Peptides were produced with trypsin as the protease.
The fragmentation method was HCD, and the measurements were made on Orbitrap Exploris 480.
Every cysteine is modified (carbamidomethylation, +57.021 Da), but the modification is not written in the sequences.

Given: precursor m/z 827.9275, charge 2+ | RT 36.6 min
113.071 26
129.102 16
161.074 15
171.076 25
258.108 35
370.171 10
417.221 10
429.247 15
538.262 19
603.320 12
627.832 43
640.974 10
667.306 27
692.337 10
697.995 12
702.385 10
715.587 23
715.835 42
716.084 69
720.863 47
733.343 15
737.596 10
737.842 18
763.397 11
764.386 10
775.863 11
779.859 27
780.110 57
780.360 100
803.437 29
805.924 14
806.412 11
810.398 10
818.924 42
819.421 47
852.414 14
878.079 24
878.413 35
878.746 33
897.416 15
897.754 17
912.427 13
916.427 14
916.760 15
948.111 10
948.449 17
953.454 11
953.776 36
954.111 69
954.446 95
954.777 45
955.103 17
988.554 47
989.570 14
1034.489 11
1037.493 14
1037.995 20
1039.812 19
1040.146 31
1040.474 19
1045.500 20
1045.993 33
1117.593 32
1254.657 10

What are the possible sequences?
TLGEHEGKTVSVNAGR - firm, 99%

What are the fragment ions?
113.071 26 unassigned
129.102 16 unassigned
161.074 15 unassigned
171.076 25 unassigned
258.108 35 unassigned
370.171 10 unassigned
417.221 10 y4
429.247 15 unassigned
538.262 19 b5
603.320 12 y6
627.832 43 y12++
640.974 10 unassigned
667.306 27 b6
692.337 10 unassigned
697.995 12 unassigned
702.385 10 y7
715.587 23 unassigned
715.835 42 unassigned
716.084 69 unassigned
720.863 47 y14++
733.343 15 unassigned
737.596 10 unassigned
737.842 18 unassigned
763.397 11 unassigned
764.386 10 unassigned
775.863 11 unassigned
779.859 27 unassigned
780.110 57 unassigned
780.360 100 unassigned
803.437 29 y8
805.924 14 unassigned
806.412 11 unassigned
810.398 10 unassigned
818.924 42 parent-H2O++
819.421 47 parent-NH3++
852.414 14 b8
878.079 24 unassigned
878.413 35 unassigned
878.746 33 unassigned
897.416 15 unassigned
897.754 17 unassigned
912.427 13 unassigned
916.427 14 unassigned
916.760 15 unassigned
948.111 10 unassigned
948.449 17 unassigned
953.454 11 unassigned
953.776 36 unassigned
954.111 69 unassigned
954.446 95 unassigned
954.777 45 unassigned
955.103 17 unassigned
988.554 47 y10
989.570 14 unassigned
1034.489 11 unassigned
1037.493 14 unassigned
1037.995 20 unassigned
1039.812 19 unassigned
1040.146 31 unassigned
1040.474 19 unassigned
1045.500 20 unassigned
1045.993 33 unassigned
1117.593 32 y11
1254.657 10 y12

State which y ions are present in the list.
y4, y6, y7, y8, y10, y11, y12 and y14.

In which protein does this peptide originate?
DNA topoisomerase 1 (topA, A0AB37MI84, Bacteroides intestinalis), residues 655 to 670.

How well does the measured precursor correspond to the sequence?
The theoretical value, m/z 827.9290, yields a relative error of -1.8 ppm.

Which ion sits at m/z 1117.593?
The ion y11 gives the peak at m/z 1117.593; it corresponds to the last 11 residues (EGKTVSVNAGR), charge 1+.